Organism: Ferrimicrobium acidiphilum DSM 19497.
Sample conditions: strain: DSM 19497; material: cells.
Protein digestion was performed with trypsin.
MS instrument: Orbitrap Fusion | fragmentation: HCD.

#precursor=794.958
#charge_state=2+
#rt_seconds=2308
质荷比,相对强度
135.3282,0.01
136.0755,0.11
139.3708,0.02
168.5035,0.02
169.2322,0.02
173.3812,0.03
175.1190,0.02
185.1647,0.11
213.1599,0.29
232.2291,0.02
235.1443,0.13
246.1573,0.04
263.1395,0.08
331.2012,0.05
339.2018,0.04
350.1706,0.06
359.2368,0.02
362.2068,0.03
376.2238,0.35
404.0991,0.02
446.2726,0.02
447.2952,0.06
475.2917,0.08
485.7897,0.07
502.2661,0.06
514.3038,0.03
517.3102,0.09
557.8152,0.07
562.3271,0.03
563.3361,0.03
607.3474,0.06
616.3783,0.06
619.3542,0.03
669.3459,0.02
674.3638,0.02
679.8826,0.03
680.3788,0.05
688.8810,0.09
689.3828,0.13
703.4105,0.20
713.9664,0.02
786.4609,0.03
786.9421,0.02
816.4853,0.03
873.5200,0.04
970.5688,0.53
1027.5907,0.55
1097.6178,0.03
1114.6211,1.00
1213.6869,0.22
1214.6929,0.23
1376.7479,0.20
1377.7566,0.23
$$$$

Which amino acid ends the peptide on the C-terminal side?
That is arginine (R).

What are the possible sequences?
IVYVSGPGLSVASLAR
ID confidence: 99%

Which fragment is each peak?
1114.6211 y12, 1027.5907 y11, 970.5688 y10, 376.2238 b3, 213.1599 b2, 1214.6929 y13 iso1, 1377.7566 y14 iso1, 1213.6869 y13, 703.4105 y7, 1376.7479 y14, 689.3828 y14^2 iso1, 235.1443 internal-VY-CO, 136.0755 Imm-Y, 185.1647 a2, 688.8810 y14^2, 517.3102 y5, 263.1395 internal-VY, 475.2917 b4, 485.7897 y10^2, 557.8152 y12^2, 350.1706 internal-YVS, 616.3783 y6, 607.3474 y13^2, 447.2952 a4, 680.3788 y14-H2O^2 iso1, 246.1573 y2, 873.5200 y9, 679.8826 y14-H2O^2, 562.3271 b5, 362.2068 internal-VYV, 514.3038 y11^2, 446.2726 y4, 359.2368 y3, 175.1190 y1

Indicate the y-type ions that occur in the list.
y1, y2, y3, y4, y5, y6, y7, y9, y10, y11, y12, y13 and y14.

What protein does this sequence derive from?
Phosphodiester glycosidase domain-containing protein (FEAC_01260, A0A0D8FYJ1), residues 311 to 326.

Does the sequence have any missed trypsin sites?
The peptide contains none.